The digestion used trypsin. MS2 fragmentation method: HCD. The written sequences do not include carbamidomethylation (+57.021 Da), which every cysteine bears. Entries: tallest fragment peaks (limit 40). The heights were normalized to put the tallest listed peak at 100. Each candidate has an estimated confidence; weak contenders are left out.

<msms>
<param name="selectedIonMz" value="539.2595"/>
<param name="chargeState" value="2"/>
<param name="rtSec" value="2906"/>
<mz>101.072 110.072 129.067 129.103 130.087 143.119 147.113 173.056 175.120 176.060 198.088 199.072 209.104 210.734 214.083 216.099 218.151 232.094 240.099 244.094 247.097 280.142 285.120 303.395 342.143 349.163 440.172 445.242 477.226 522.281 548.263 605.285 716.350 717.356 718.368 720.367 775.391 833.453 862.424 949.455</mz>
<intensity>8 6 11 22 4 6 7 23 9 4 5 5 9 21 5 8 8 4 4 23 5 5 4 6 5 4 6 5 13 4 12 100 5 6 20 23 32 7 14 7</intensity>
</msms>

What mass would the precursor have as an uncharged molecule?
M = (m/z − 1.00728) × 2 = 1076.504 Da.

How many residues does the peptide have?
A total of 12 residues.

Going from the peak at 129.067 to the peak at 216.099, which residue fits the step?
A gap of 87.032 fits serine (S), residue mass 87.032.

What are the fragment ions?
175.120 is y1 +R; 477.226 is y4 +ACA; 548.263 is y5 +A; 605.285 is y6 +G; 718.368 is y7 +I; 775.391 is y8 +G; 862.424 is y9 +S; 949.455 is y10 +S; 129.067 is b2 +GA; 216.099 is b3 +S; 198.088 is b3-H2O; 285.120 is b4-H2O; 342.143 is b5-H2O; 101.072 is a2; 214.083 is int(SSG-H2O); 232.094 is int(SSG)

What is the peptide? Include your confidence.
GASSGIGAACAR
Est. probability: 99%
Competing matches: nothing close